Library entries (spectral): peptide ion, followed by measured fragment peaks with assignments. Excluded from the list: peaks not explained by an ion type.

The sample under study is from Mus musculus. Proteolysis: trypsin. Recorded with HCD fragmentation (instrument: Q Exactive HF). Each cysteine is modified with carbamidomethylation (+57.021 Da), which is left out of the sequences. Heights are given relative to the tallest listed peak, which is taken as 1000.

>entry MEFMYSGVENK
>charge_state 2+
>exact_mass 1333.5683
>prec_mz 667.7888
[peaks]
[120.081, 747] = F immonium
[129.102, 869] = y1-H2O
[130.086, 276] = y1-NH3
[136.075, 892] = Y immonium
[147.112, 415] = y1
[157.096, 54] = GV internal
[201.123, 260] = VE-CO internal
[216.097, 115] = EN-CO internal
[229.117, 111] = VE internal
[233.094, 885] = a2
[244.092, 104] = EN internal
[244.128, 196] = y2-NH3
[249.122, 118] = EF-CO internal
[261.089, 1000] = b2
[261.155, 347] = y2
[277.117, 149] = EF internal
[279.114, 55] = FM internal
[372.189, 233] = y3-H2O
[373.172, 138] = y3-NH3
[390.196, 154] = y3
[408.157, 356] = b3
[546.286, 154] = y5
[633.321, 342] = y6
[796.382, 435] = y7
[927.423, 226] = y8
[1074.483, 231] = y9
[1203.533, 97] = y10
END
Confidence: almost certain, 99%

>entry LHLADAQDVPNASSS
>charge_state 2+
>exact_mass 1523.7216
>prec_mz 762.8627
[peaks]
[175.071, 307] = y2-H2O
[193.081, 256] = y2
[251.150, 650] = b2
[364.233, 428] = b3
[550.298, 194] = b5
[562.244, 651] = y6
[621.330, 234] = b6
[749.385, 170] = b7
[864.418, 897] = b8
[935.492, 219] = a9
[963.485, 1000] = b9
END
Confidence: almost certain, 99%